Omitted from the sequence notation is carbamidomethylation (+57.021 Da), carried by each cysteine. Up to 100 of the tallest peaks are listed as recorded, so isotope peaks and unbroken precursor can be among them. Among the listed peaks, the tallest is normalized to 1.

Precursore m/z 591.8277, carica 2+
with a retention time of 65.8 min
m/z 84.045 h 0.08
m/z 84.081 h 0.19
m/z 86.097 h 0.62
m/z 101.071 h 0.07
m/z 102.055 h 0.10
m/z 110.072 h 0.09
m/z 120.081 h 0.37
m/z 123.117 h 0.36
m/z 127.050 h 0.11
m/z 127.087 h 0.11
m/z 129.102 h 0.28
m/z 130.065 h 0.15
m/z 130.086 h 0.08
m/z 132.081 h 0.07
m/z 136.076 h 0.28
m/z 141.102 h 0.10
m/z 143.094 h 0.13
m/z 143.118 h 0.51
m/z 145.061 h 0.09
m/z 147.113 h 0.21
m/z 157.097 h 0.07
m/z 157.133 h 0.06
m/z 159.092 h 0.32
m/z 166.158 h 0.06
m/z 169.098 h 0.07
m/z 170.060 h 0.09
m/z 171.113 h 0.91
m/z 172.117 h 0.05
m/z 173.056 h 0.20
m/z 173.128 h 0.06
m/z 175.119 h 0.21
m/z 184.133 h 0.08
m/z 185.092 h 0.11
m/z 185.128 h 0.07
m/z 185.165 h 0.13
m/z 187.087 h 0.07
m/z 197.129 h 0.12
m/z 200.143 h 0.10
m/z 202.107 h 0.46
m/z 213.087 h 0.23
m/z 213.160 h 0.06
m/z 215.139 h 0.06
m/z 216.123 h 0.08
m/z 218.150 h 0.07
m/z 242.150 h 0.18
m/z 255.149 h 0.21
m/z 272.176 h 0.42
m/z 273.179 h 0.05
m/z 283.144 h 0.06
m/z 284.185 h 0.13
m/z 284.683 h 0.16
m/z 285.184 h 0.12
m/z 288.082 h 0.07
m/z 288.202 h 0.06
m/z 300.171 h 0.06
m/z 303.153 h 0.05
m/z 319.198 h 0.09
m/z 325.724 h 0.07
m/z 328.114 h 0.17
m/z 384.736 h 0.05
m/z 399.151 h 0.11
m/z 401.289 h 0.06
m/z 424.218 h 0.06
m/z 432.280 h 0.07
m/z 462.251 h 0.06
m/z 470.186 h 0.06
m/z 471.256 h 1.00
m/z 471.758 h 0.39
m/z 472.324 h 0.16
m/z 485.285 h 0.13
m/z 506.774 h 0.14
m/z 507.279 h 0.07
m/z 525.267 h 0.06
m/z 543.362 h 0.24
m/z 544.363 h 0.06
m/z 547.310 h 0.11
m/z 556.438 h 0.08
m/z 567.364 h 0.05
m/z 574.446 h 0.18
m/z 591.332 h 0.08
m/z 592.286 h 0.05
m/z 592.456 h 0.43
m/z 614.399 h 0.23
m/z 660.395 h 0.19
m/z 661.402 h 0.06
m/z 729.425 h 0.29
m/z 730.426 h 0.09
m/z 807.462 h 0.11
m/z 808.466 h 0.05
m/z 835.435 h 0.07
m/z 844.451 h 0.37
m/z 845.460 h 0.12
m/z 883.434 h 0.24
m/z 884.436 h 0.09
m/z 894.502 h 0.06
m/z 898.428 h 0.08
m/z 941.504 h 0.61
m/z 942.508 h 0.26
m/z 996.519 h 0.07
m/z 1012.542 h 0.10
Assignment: GLAPDDAAALLR
Certainty: 99%
Next best: none in contention
Modified residues: none | Molecular formula: C51H87N15O17 | Intensity explained: 43% | Cleavages seen: 10 of 11 | Protein: D1 carboxyterminal protease (D1, D7FU05) | Residues the ladder does not order: G1-L2
Matched peaks: 86.097 -> immonium L/I | 143.118 -> a2 | 171.113 -> b2 | 172.117 -> b2 13C | 175.119 -> y1 | 242.150 -> b3 | 288.202 -> y2 | 328.114 -> int. PDD | 399.151 -> int. APDD | 401.289 -> y3 | 462.251 -> y9-H2O²⁺ | 470.186 -> int. PDDAA | 471.256 -> y9²⁺ | 471.758 -> y9²⁺ 13C | 472.324 -> y4 | 506.774 -> y10²⁺ | 507.279 -> y10²⁺ 13C | 543.362 -> y5 | 544.363 -> y5 13C | 614.399 -> y6 | 729.425 -> y7 | 730.426 -> y7 13C | 844.451 -> y8 | 845.460 -> y8 13C | 941.504 -> y9 | 942.508 -> y9 13C | 1012.542 -> y10
Apparently also in the isolation window: GDDSFLDLTAK, charge 2, m/z 591.29; its peaks: 147.113 -> y1 | 173.056 -> b2 | 218.150 -> y2 | 288.082 -> b3 | 319.198 -> y3 | 432.280 -> y4 | 547.310 -> y5 | 660.395 -> y6 | 807.462 -> y7

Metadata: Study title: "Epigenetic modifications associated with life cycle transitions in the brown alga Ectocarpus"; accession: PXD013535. The material is from Ectocarpus siliculosus. Sample conditions: strain: Ec32; material: histones from isolated nuclei; extract: acid-extracted histones, SDS-PAGE gel band, protease digest. Enzymatic digestion was performed using trypsin. Fragmentation by HCD; spectra measured on Q Exactive HF-X.